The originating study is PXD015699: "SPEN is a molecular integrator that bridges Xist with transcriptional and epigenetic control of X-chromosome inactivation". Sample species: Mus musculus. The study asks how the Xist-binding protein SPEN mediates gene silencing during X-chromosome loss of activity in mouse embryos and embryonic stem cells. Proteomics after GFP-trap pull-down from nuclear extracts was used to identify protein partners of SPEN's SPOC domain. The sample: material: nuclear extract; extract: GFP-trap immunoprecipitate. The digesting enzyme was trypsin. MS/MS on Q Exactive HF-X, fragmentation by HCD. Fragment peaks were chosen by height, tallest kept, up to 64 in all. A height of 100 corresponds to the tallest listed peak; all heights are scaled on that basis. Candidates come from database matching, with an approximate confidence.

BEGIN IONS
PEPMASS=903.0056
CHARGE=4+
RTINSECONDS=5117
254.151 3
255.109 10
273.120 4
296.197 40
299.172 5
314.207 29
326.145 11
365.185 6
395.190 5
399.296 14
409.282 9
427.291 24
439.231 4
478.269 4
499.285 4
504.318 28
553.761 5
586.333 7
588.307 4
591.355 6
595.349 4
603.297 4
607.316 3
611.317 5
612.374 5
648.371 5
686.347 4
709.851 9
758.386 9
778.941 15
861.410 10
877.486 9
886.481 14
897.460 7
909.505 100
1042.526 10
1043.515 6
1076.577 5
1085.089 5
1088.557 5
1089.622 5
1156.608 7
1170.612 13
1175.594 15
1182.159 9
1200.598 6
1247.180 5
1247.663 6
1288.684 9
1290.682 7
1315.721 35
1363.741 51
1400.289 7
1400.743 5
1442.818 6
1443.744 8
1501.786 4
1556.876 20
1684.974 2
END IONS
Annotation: 909.505 -> y23³⁺ | 1363.741 -> y23²⁺ | 296.197 -> b3-H2O | 314.207 -> b3 | 427.291 -> b4 | 1556.876 -> y13 | 778.941 -> y13²⁺ | 399.296 -> a4 | 255.109 -> internal-NAS-H2O | 409.282 -> b4-H2O | 365.185 -> y3 | 591.355 -> y5 | 1076.577 -> y18-NH3²⁺ | 1085.089 -> y18²⁺ | 299.172 -> internal-INA | 1089.622 -> y9 | 478.269 -> y4 | 273.120 -> internal-NAS | 499.285 -> internal-EQLK | 686.347 -> internal-PPYTVQ | 1684.974 -> y14
Candidate: ISIIINASAPPYTVQNELKPEQIEQLKLIMSK [0.90]
PTMs: none; Formula: C163H274N40O49S; Calculated mass: 3607.9899 Da; Precursor error: +0.9 ppm; Intensity explained: 54%; Bond coverage: 10 of 31; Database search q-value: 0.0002; Measured neutral mass: 3607.993 Da; Order taken from the database: I1-I3, I5-A9, P10-V14, Q15-L18, P20-I23, E24-K27, M30-K32